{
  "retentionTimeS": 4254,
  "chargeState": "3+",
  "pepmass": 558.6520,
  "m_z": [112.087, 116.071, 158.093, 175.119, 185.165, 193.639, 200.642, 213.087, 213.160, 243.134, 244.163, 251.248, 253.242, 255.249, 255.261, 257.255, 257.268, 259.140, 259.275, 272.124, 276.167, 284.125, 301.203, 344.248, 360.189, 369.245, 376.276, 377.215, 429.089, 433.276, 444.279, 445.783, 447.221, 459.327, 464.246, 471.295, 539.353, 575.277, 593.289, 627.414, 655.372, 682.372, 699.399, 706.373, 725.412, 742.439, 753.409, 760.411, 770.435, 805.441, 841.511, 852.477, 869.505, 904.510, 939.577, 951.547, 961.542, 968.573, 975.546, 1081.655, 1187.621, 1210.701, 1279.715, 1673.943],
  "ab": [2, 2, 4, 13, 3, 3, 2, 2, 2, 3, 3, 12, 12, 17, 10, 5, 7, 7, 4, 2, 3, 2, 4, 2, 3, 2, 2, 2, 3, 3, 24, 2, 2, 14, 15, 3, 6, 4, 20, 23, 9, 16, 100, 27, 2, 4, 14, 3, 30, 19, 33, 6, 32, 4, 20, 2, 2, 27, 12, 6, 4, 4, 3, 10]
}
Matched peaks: {"b4+": 699.399, "a6+": 841.511, "b6+": 869.505, "b5+": 770.435, "b7+": 968.573, "y6+": 706.373, "y5+": 593.289, "y7+": 805.441, "b4-NH3+": 682.372, "y4+": 464.246, "b5-NH3+": 753.409, "a2+": 459.327, "y1+": 175.119, "y9+": 975.546, "p+": 1673.943, "y2-NH3+": 259.140, "b6-NH3+": 852.477, "b8+": 1081.655, "y1-NH3+": 158.093, "b9+": 1210.701, "y8+": 904.510, "a5+": 742.439, "y11+": 1187.621, "y5-H2O+": 575.277, "VI-CO internal": 185.165, "b1++": 193.639, "IE internal": 243.134, "b2++": 244.163, "y2+": 276.167, "y3-NH3+": 360.189, "b10-H2O+": 1279.715, "VI internal": 213.160, "PDA internal": 284.125, "imm R-NH3": 112.087, "PD internal": 213.087, "b7-NH3+": 951.547, "y4-NH3+": 447.221, "y3+": 377.215}
Ranking:
  [TMT6plex]-RTPDAVVIESTTR | 99%
Modified residues: a TMT 6/10/11-plex tag on the N-terminus
Molecular formula: C68[13C]4H125N20[15N]O24
Precursor mass error: +1.8 ppm
Intensity explained: 71%
Cleavages seen: 11 of 12
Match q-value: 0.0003
Source protein: Peroxisomal multifunctional enzyme type 2 (A0A3Q2GPE7)
Protein positions: 488-500
Taxon: Cyprinodon variegatus
Observed mass: 1672.934 Da
Residues the ladder does not order: P3-D4

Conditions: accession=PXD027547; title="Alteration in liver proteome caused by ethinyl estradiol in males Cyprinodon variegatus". Origin (species): Cyprinodon variegatus. Protein cleavage by trypsin. The instrument in this experiment was LTQ Orbitrap Elite.